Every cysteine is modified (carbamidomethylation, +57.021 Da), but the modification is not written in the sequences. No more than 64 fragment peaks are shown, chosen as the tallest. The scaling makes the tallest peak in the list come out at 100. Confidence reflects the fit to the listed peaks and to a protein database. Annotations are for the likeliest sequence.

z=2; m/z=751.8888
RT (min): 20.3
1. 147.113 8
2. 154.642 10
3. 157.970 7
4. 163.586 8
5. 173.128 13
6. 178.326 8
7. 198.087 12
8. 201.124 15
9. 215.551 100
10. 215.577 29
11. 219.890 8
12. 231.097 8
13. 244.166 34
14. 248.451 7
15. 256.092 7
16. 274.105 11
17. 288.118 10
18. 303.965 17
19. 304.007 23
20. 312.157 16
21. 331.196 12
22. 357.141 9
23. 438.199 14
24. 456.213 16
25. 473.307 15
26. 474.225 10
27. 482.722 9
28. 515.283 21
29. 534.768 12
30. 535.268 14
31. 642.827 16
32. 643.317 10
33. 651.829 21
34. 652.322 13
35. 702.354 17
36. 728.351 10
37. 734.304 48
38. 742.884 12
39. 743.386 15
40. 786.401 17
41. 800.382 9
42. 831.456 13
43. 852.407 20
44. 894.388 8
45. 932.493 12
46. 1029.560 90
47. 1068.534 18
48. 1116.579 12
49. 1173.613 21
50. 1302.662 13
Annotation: 147.113: y1 +K | 244.166: y2 +P | 473.307: y4 +TK | 831.456: y8 | 932.493: y9 +T | 1029.560: y10 +P | 515.283: y10 2+ | 1116.579: y11 +S | 1173.613: y12 +G | 1302.662: y13 +E | 651.829: y13 2+ | 702.354: y14 2+ +T | 201.124: b2 +VT | 474.225: b5 +EGS | 642.827: y13-H2O 2+ | 643.317: y13-NH3 2+ | 312.157: b3-H2O | 456.213: b5-H2O | 173.128: a2 | 742.884: p-H2O 2+ | 743.386: p-NH3 2+ | 231.097: internal TE | 256.092: internal EGS-H2O | 274.105: internal EGS | 288.118: internal TEG
Best hit: VTEGSPTGSVDTKPK (near certain)
Modifications: none | Molecular formula: C63H107N17O25 | Monoisotopic mass: 1501.7624 Da | Share of listed intensity explained: 50% | Backbone bonds with an ion: 10 of 14 | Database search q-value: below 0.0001

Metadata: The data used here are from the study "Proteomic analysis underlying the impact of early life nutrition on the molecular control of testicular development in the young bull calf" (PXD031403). This one is from Bos taurus. Conditions of this sample: material: testes parenchyma. Proteolytic enzyme: trypsin. The measurements used Q Exactive as the mass spectrometer and HCD for fragmentation.